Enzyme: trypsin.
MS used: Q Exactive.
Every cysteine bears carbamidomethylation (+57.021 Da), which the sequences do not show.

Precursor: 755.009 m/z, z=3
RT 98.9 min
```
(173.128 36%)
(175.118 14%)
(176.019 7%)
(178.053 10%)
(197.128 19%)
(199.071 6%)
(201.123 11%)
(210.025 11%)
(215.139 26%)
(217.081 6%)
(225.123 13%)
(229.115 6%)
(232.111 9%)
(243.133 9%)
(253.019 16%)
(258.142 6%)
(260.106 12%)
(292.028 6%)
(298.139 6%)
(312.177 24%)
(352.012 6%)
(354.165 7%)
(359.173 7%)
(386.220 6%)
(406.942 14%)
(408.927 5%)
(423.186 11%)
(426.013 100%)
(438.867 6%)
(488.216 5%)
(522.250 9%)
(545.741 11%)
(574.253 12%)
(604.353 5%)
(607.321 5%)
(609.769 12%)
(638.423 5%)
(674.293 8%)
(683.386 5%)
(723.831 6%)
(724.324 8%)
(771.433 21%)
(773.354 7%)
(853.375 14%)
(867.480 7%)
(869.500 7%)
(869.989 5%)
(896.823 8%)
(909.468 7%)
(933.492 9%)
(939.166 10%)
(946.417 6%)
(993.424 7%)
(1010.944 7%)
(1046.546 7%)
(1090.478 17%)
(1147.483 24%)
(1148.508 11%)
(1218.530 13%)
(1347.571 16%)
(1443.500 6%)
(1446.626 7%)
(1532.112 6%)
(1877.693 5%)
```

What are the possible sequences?
ELESVCVVEAGPGTCTFDHR
Probability correct: 99%

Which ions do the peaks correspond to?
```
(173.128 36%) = ?
(175.118 14%) = y1
(176.019 7%) = ?
(178.053 10%) = ?
(197.128 19%) = ?
(199.071 6%) = ?
(201.123 11%) = ?
(210.025 11%) = ?
(215.139 26%) = a2
(217.081 6%) = ?
(225.123 13%) = b2-H2O
(229.115 6%) = ?
(232.111 9%) = ?
(243.133 9%) = b2
(253.019 16%) = ?
(258.142 6%) = ?
(260.106 12%) = ?
(292.028 6%) = ?
(298.139 6%) = ?
(312.177 24%) = y2
(352.012 6%) = ?
(354.165 7%) = b3-H2O
(359.173 7%) = VCV internal
(386.220 6%) = ?
(406.942 14%) = ?
(408.927 5%) = ?
(423.186 11%) = ?
(426.013 100%) = ?
(438.867 6%) = ?
(488.216 5%) = y8-H2O 2+
(522.250 9%) = ?
(545.741 11%) = y9 2+
(574.253 12%) = y10 2+
(604.353 5%) = ?
(607.321 5%) = ?
(609.769 12%) = y11 2+
(638.423 5%) = ?
(674.293 8%) = y12 2+
(683.386 5%) = ?
(723.831 6%) = y13 2+
(724.324 8%) = ?
(771.433 21%) = ?
(773.354 7%) = y14 2+
(853.375 14%) = y15 2+
(867.480 7%) = ?
(869.500 7%) = ?
(869.989 5%) = ?
(896.823 8%) = ?
(909.468 7%) = ?
(933.492 9%) = ?
(939.166 10%) = ?
(946.417 6%) = y17 2+
(993.424 7%) = y8
(1010.944 7%) = y18 2+
(1046.546 7%) = ?
(1090.478 17%) = y9
(1147.483 24%) = y10
(1148.508 11%) = ?
(1218.530 13%) = y11
(1347.571 16%) = y12
(1443.500 6%) = ?
(1446.626 7%) = y13
(1532.112 6%) = ?
(1877.693 5%) = ?
```